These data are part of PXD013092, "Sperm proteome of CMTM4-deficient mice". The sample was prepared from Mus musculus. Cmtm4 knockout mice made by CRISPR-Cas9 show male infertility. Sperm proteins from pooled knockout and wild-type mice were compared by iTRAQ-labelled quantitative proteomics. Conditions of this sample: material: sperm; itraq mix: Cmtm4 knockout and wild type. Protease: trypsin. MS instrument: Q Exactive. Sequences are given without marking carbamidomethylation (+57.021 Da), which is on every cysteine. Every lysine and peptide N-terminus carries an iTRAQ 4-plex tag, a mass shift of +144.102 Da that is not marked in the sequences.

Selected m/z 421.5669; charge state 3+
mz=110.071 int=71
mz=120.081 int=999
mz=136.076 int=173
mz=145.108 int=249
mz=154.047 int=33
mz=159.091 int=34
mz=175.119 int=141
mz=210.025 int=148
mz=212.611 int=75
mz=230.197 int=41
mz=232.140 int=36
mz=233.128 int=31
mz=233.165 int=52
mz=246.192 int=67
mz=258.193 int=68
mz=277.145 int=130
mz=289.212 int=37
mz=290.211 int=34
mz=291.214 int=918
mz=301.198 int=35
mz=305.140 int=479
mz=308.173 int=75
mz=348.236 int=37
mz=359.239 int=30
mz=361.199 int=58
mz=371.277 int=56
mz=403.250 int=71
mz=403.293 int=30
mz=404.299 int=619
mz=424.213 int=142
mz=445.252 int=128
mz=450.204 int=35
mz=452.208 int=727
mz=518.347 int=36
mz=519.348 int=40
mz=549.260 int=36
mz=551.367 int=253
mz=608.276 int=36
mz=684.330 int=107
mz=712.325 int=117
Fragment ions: 291.214 y1; 404.299 y2; 551.367 y3; 305.140 b1; 452.208 b2; 549.260 b3; 712.325 b4; 277.145 a1; 424.213 a2; 684.330 a4; 120.081 imm(F); 136.076 imm(Y); 145.108 intact tag
Likeliest peptide: CFPYFLK (0.99)
Modified residues: only the fixed ones
Chemical formula: C57[13C]6H91N11[15N]2O12S
Monoisotopic mass: 1261.6773 Da
Intensity explained: 76%
Bond coverage: 6 of 6
Neutral mass: 1261.679 Da